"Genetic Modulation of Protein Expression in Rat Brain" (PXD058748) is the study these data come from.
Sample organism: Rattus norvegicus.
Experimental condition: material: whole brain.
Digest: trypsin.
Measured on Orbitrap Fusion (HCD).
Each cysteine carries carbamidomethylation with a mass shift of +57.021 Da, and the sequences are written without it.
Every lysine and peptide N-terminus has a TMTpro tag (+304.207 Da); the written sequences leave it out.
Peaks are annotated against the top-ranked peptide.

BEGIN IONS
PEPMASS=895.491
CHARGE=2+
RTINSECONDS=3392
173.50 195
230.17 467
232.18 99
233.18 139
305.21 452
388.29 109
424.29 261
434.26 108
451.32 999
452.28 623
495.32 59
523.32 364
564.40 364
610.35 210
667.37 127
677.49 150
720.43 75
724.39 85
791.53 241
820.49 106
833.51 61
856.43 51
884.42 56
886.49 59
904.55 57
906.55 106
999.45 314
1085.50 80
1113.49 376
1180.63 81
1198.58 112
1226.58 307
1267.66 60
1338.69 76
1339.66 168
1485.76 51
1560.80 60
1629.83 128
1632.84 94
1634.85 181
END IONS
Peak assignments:
305.21  tag ion
424.29  a1
451.32  y1
452.28  b1
495.32  a2
523.32  b2
564.40  y2
610.35  b3
667.37  b4
677.49  y3
724.39  b5
791.53  y4
856.43  a6
884.42  b6
886.49  precursor-18(2+)
906.55  y5
999.45  b7
1085.50  a8
1113.49  b8
1180.63  y8
1198.58  a9
1226.58  b9
1267.66  y9
1338.69  y10
1339.66  b10
Best candidate: FASGGCDNLIK [99%]
Theoretical neutral mass: 1788.9690 Da; Bond coverage: 10 of 10; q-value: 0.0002; Taxon: Rattus norvegicus; Residues the ladder does not order: none